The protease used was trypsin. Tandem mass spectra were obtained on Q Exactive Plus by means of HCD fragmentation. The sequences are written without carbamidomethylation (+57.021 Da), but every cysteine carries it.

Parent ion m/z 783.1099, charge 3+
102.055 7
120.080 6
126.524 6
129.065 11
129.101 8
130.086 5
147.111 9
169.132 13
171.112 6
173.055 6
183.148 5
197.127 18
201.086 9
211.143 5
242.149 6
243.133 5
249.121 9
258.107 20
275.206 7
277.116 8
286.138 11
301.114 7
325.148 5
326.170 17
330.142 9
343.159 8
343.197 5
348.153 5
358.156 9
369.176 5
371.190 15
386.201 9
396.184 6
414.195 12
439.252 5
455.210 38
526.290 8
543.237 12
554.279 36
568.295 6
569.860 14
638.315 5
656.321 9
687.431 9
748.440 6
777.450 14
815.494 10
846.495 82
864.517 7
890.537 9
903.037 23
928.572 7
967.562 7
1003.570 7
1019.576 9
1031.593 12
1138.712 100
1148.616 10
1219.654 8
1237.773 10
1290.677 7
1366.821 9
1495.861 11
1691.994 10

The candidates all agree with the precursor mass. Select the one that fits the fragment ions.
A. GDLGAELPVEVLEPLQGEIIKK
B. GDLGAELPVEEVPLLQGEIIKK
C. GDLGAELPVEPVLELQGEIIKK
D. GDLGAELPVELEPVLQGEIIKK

Which one? B, GDLGAELPVEEVPLLQGEIIKK. Ion matches (b and y): 19 for A, 22 for B, 20 for C and 19 for D.

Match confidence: almost certain
Fragment matches: 102.055 = imm E, 129.065 = GA internal, 129.101 = y1-H2O, 130.086 = y1-NH3, 147.111 = y1, 169.132 = PV-CO internal, 171.112 = LG internal, 173.055 = b2, 183.148 = LP-CO internal, 197.127 = PV internal, 201.086 = AE internal, 211.143 = LP internal, 242.149 = LQ internal, 243.133 = EL internal, 258.107 = GAE internal, 275.206 = y2, 286.138 = b3, 325.148 = b4-H2O, 326.170 = PVE internal, 343.159 = b4, 358.156 = VEE internal, 371.190 = LGAE internal, 386.201 = a5, 396.184 = b5-H2O, 414.195 = b5, 439.252 = ELPV internal, 455.210 = PVEE internal, 543.237 = b6, 554.279 = PVEEV internal, 569.860 = y10(2+), 638.315 = b7-H2O, 656.321 = b7, 687.431 = y6, 748.440 = y13(2+), 815.494 = y7, 846.495 = y15(2+), 903.037 = y16(2+), 928.572 = y8, 967.562 = y17(2+), 1031.593 = y19(2+), 1138.712 = y10, 1237.773 = y11, 1366.821 = y12, 1495.861 = y13, 1691.994 = y15
Likely also present: EFAAEEISSMVLIK (2+), giving 277.116 = b2, 348.153 = b3, 777.450 = y7, 890.537 = y8, 1019.576 = y9, 1148.616 = y10, 1219.654 = y11